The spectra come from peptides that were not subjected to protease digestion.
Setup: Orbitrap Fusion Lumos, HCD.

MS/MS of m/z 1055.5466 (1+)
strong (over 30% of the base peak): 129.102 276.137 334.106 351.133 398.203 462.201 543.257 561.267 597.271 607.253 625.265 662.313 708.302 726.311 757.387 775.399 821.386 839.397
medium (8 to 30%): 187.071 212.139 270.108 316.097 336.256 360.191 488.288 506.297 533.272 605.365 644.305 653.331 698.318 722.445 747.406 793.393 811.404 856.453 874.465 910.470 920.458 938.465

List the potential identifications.
1) DAM[+15.9949]KYTIVV [0.99]

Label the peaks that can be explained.
ion	m/z
b2	187.071
b3-CH4SO	270.108
M[+15.9949]K internal	276.137
b3	334.106
b4-CH4SO	398.203
b4	462.201
KYTI internal	506.297
b5-CH4SO	561.267
a5	597.271
b5-H2O	607.253
b5	625.265
b6-CH4SO	662.313
a6	698.318
b6-H2O	708.302
y6	722.445
b6	726.311
b7-CH4SO	775.399
a7	811.404
b7-H2O	821.386
b7	839.397
b8-CH4SO	874.465
a8	910.470
b8-H2O	920.458
b8	938.465

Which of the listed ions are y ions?
y6.

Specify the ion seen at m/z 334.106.
m/z 334.106 is b3: the first 3 residues (DAM), charge 1+.

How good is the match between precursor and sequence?
Theory gives m/z 1055.5442; the error is then +2.3 ppm.